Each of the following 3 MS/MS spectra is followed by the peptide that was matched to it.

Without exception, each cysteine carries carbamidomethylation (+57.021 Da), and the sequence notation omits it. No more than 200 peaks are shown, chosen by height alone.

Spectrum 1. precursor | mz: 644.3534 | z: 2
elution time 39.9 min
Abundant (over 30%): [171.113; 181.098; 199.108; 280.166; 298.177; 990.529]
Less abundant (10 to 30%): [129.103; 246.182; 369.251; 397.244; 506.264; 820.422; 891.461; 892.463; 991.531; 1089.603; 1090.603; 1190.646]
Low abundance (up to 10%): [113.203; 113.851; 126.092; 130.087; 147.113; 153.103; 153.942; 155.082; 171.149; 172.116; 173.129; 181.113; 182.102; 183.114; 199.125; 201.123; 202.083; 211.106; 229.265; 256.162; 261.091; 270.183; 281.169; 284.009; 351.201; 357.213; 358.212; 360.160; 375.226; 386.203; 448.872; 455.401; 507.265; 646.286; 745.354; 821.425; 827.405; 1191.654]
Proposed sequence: PTVVASNIMEVK (confidence 0.99)
Calculated mass: 1286.6904 Da; Error: +1.4 ppm; Explained intensity: 90%
Interpreted peaks: 181.098 -> b2-18, 280.166 -> b3-18, 199.108 -> b2, 171.113 -> a2, 298.177 -> b3, 990.529 -> y9, 891.461 -> y8, 506.264 -> y4, 820.422 -> y7, 1089.603 -> y10, 892.463 -> y8 M+1, 991.531 -> y9 M+1, 1090.603 -> y10 M+1, 246.182 -> y2, 369.251 -> a4, 129.103 -> y1-18, 1190.646 -> y11, 397.244 -> b4, 357.213 -> y3-18, 147.113 -> y1, 261.091 -> ME internal, 821.425 -> y7 M+1, 173.129 -> TV-28 internal, 1191.654 -> y11 M+1, 130.087 -> y1-17, 281.169 -> b3-18 M+1, 201.123 -> TV internal, 270.183 -> a3, 360.160 -> MEV internal, 507.265 -> y4 M+1, 183.114 -> TV-18 internal, 172.116 -> a2 M+1, 202.083 -> SN internal, 375.226 -> y3, 182.102 -> b2-18 M+1, 386.203 -> ASNI internal

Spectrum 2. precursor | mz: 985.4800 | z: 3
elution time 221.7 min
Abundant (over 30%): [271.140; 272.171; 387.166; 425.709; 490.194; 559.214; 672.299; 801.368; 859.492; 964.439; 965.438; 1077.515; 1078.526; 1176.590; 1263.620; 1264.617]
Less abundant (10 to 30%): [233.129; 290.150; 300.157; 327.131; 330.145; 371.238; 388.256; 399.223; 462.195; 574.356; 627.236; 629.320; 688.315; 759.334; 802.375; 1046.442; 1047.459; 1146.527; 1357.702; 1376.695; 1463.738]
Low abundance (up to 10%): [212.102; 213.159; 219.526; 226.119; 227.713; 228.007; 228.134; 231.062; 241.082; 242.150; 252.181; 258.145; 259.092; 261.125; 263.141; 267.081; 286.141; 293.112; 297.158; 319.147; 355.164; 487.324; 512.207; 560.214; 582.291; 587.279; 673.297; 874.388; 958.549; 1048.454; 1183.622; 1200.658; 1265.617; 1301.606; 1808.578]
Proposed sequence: QTVNYVPSREGPYSISVLYGDEEVPR (confidence 0.90)
Calculated mass: 2953.4458 Da; Error: -9.3 ppm; Explained intensity: 50%
Interpreted peaks: 272.171 -> y2, 1263.620 -> y11, 964.439 -> y8, 1077.515 -> y9, 801.368 -> y7, 1264.617 -> y11 M+1, 1078.526 -> y9 M+1, 965.438 -> y8 M+1, 1176.590 -> y10, 371.238 -> y3, 1463.738 -> y13, 629.320 -> y5, 802.375 -> y7 M+1, 233.129 -> PY-28 internal, 688.315 -> b6-17, 1376.695 -> y12, 241.082 -> EE-18 internal, 1265.617 -> y11 M+2, 259.092 -> EE internal, 261.125 -> PY internal, 212.102 -> b2-18, 213.159 -> VL internal

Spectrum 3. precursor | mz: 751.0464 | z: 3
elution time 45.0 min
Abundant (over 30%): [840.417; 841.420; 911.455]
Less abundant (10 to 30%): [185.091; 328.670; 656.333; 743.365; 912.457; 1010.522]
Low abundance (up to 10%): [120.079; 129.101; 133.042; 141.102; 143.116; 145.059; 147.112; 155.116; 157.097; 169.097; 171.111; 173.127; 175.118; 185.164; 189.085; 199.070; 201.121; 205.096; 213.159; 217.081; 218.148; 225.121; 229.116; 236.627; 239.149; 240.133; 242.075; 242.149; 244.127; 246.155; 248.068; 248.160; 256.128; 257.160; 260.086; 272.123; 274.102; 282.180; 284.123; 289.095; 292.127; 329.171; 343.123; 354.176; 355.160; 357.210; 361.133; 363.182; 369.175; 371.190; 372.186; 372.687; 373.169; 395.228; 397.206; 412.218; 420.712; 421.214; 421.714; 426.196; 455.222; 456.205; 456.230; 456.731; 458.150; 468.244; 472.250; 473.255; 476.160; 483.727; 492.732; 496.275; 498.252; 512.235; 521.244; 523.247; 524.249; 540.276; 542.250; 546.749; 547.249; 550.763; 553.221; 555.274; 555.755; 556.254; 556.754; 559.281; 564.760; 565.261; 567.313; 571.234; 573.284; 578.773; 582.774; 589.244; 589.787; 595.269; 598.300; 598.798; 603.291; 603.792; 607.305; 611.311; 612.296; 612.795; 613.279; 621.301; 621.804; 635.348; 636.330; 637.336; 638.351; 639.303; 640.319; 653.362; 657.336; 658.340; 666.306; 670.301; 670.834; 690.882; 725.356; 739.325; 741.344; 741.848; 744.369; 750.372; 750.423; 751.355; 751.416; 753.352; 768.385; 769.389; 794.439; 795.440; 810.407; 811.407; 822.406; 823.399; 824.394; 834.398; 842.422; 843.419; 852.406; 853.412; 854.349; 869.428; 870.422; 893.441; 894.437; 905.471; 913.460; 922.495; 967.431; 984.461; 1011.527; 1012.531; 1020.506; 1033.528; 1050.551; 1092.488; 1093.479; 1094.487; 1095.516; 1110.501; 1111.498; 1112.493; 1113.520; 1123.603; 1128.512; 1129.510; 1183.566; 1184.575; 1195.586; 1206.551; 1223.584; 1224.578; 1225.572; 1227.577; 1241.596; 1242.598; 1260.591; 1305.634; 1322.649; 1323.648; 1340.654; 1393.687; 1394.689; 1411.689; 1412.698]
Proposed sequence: QKDPALDTN(+0.98)GSLVAPSPSPEAR (confidence 0.99)
Calculated mass: 2250.1128 Da; Error: +2.0 ppm; Explained intensity: 81%
Interpreted peaks: 840.417 -> y8, 841.420 -> y8 M+1, 911.455 -> y9, 656.333 -> y6, 912.457 -> y9 M+1, 743.365 -> y7, 328.670 -> y6^2+, 1010.522 -> y10, 185.091 -> PS internal, 420.712 -> y8^2+, 657.336 -> y6 M+1, 246.155 -> y2, 555.755 -> b11-18^2+, 472.250 -> y4, 157.097 -> PS-28 internal, 1011.527 -> y10 M+1, 397.206 -> DPAL internal, 842.422 -> y8 M+2, 1110.501 -> b11-18, 1128.512 -> b11, 1111.498 -> b11-18 M+1, 372.186 -> b3, 744.369 -> y7 M+1, 175.118 -> y1, 421.214 -> y8^2+ M+1, 636.330 -> b6-17, 556.254 -> b11-18^2+ M+1, 822.406 -> y8-18, 1224.578 -> b12-17, 240.133 -> b2-17, 559.281 -> y5, 169.097 -> PA internal, 1223.584 -> b12-18, 1241.596 -> b12, 612.296 -> b12-18^2+, 455.222 -> y4-17, 217.081 -> DT internal, 852.406 -> b8-17, 355.160 -> b3-17, 523.247 -> b5-17, 564.760 -> b11^2+, 1129.510 -> b11 M+1, 512.235 -> b10-18^2+, 141.102 -> PA-28 internal, 613.279 -> PALDTN(+0.98) internal, 1242.598 -> b12 M+1, 284.123 -> DPA internal, 239.149 -> b2-18, 635.348 -> b6-18, 913.460 -> y9 M+2, 621.301 -> b12^2+, 653.362 -> b6, 256.128 -> APS internal, 1112.493 -> b11-18 M+2, 282.180 -> PAL internal, 412.218 -> KDPA internal, 768.385 -> b7, 967.431 -> b9-17, 565.261 -> b11^2+ M+1, 637.336 -> b6-17 M+1, 120.079 -> b2-18^2+, 354.176 -> b3-18, 329.171 -> y6^2+ M+1, 639.303 -> y6-17, 612.795 -> b12-18^2+ M+1, 213.159 -> LV internal, 363.182 -> y7-18^2+, 595.269 -> PSPSPE internal, 257.160 -> b2, 1394.689 -> b14-18 M+1, 893.441 -> y9-18, 894.437 -> y9-18 M+1, 1012.531 -> y10 M+2, 236.627 -> y4^2+, 421.714 -> y8^2+ M+2, 473.255 -> y4 M+1, 185.164 -> LV-28 internal, 1225.572 -> b12-17 M+1, 1322.649 -> b13-18, 1411.689 -> b14, 242.075 -> N(+0.98)GS-18 internal, 369.175 -> PSPS internal, 201.121 -> SL internal, 521.244 -> b10^2+, 540.276 -> b5, 542.250 -> y5-17, 274.102 -> TN(+0.98)G internal, 524.249 -> b5-17 M+1, 260.086 -> N(+0.98)GS internal, 357.210 -> GSLV internal, 869.428 -> b8, 229.116 -> LD internal, 373.169 -> N(+0.98)GSL internal, 143.116 -> VA-28 internal, 853.412 -> b8-17 M+1, 492.732 -> b9^2+, 244.127 -> KD internal, 670.834 -> b13^2+, 173.127 -> SL-28 internal, 984.461 -> b9, 272.123 -> SPS internal, 1123.603 -> y11, 1412.698 -> b14 M+1, 621.804 -> b12^2+ M+1, 1340.654 -> b13, 361.133 -> TN(+0.98)GS internal, 171.111 -> VA internal, 658.340 -> y6 M+2, 189.085 -> DT-28 internal, 769.389 -> b7 M+1, 1323.648 -> b13-18 M+1, 1393.687 -> b14-18, 556.754 -> b11-18^2+ M+2, 725.356 -> y7-18, 145.059 -> GS internal, 199.070 -> DT-18 internal, 843.419 -> y8 M+3, 498.252 -> PALDT internal, 483.727 -> b9-18^2+

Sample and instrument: Species of origin: Homo sapiens. Ion dissociation was performed by HCD.